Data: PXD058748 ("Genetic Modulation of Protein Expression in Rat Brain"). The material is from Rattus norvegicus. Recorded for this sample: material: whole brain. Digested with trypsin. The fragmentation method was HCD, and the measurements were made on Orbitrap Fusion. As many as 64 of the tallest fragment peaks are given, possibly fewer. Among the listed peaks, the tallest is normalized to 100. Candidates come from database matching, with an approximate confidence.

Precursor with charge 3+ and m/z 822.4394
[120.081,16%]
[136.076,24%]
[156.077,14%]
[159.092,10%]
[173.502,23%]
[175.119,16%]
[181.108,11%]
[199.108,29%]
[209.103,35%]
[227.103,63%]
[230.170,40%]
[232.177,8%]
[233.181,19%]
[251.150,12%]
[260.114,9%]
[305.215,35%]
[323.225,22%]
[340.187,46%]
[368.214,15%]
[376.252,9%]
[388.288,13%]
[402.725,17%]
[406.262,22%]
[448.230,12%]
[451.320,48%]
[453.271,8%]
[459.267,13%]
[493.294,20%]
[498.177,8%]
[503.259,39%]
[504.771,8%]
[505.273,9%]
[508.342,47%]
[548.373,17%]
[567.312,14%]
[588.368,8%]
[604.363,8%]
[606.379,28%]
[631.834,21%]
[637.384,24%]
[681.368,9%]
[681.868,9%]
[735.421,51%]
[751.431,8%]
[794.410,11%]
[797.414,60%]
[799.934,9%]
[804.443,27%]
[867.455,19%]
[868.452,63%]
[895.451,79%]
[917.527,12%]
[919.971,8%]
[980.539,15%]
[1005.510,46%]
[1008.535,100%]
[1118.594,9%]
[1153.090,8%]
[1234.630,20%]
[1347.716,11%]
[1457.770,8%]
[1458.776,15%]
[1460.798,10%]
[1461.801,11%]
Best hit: [+304.2071]-TSIEC[+57.0215]LPELIHAC[+57.0215]EGK[+304.2071] (confidence 99%)
Mods: a TMTpro tag on the N-terminus, carbamidomethylation on C5, carbamidomethylation on C13 and a TMTpro tag on K16
Monoisotopic mass: 2464.2951 Da
Mass error: +0.5 ppm
Intensity explained: 69%
Bonds covered: 14 of 15
Protein's organism: Rattus norvegicus
Marked peaks: y1 +K[+304.2071] = 451.320 | y2 +G = 508.342 | y3 +E = 637.384 | y4 +C[+57.0215] = 797.414 | y5 +A = 868.452 | y6 +H = 1005.510 | y6(2+) = 503.259 | y7 +I = 1118.594 | y10 +PEL = 1457.770 | b1 +[+304.2071]-T = 406.262 | b2 +S = 493.294 | b3 +I = 606.379 | b4 +E = 735.421 | b5 +C[+57.0215] = 895.451 | b6 +L = 1008.535 | b8 +PE = 1234.630 | b9 +L = 1347.716 | b10 +I = 1460.798 | b3-H2O = 588.368 | a5 = 867.455 | a6 = 980.539 | internal HA-CO = 181.108 | internal PE-CO = 199.108 | internal HA = 209.103 | internal PE = 227.103 | internal IH = 251.150 | internal LPE = 340.187 | internal LPEL = 453.271 | internal HAC[+57.0215]E = 498.177 | cleaved tag = 305.215 | y10 13C = 1458.776 | b10 13C = 1461.801